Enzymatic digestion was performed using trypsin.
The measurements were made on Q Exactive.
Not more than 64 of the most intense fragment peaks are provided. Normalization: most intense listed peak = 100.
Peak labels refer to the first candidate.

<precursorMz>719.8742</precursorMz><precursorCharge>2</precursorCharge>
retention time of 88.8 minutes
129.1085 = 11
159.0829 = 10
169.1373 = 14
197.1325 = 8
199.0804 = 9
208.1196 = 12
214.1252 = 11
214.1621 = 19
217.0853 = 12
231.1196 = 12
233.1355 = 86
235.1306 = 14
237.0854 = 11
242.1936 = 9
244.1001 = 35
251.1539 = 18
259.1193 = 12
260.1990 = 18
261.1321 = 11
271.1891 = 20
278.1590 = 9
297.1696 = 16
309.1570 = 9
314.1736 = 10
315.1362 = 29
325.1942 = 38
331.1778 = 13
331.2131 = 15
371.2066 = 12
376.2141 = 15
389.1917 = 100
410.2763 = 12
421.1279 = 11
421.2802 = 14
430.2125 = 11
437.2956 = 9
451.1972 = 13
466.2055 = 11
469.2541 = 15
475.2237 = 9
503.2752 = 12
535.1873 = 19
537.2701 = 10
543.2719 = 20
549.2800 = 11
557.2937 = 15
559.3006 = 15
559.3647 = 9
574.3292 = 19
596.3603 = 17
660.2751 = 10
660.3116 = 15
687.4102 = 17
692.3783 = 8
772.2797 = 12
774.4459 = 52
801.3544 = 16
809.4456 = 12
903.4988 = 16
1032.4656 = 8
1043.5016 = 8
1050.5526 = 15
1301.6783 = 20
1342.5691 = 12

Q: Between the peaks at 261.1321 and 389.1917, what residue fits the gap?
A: The observed gap, 128.0596, agrees with the residue mass of glutamine (Q), 128.0586.

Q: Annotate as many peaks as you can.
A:
- 260.1990: y2
- 503.2752: y4
- 574.3292: y5
- 687.4102: y6
- 774.4459: y7
- 903.4988: y8
- 1050.5526: y9
- 261.1321: b2
- 389.1917: b3
- 242.1936: y2-H2O
- 557.2937: y5-NH3
- 197.1325: b2-CH4SO
- 325.1942: b3-CH4SO
- 1032.4656: b9-H2O
- 233.1355: a2
- 315.1362: int ANE

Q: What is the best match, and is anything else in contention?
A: M(ox)LQFESLANELK - 99%

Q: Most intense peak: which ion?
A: The peak at m/z 389.1917 belongs to b3, i.e. the first 3 residues (MLQ), charge 1+.

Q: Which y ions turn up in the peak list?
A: y2, y4, y5, y6, y7, y8 and y9.